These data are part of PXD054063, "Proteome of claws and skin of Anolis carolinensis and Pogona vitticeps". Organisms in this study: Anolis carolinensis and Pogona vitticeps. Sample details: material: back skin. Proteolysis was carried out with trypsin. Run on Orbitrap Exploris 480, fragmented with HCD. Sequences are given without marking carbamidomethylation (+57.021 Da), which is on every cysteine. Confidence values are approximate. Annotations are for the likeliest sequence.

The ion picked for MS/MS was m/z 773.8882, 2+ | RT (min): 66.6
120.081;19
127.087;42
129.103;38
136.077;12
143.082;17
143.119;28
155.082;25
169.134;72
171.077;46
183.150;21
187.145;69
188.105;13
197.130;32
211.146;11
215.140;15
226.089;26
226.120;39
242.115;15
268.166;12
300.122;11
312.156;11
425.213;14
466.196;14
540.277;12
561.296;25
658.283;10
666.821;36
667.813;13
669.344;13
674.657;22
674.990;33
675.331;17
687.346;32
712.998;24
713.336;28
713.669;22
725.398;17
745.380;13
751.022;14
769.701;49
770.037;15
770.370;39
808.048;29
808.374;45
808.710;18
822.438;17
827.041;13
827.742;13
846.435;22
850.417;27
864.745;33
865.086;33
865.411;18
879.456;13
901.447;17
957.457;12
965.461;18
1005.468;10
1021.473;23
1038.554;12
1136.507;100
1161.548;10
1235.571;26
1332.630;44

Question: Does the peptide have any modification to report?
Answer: No, there is none to report.

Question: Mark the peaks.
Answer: 540.277 [y4+], 687.346 [y5+], 850.417 [y6+], 1021.473 [y8+], 1136.507 [y9+], 1235.571 [y10+], 1332.630 [y11+], 666.821 [y11++], 215.140 [b2+], 669.344 [y5-H2O+], 197.130 [b2-H2O+], 187.145 [a2+], 312.156 [int. PVD], 120.081 [imm F], 136.077 [imm Y]

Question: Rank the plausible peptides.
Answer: TIPVDGNYFTYTR
Reliability: very high
Alternative assignments: n/a

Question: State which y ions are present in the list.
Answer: y4, y5, y6, y8, y9, y10 and y11.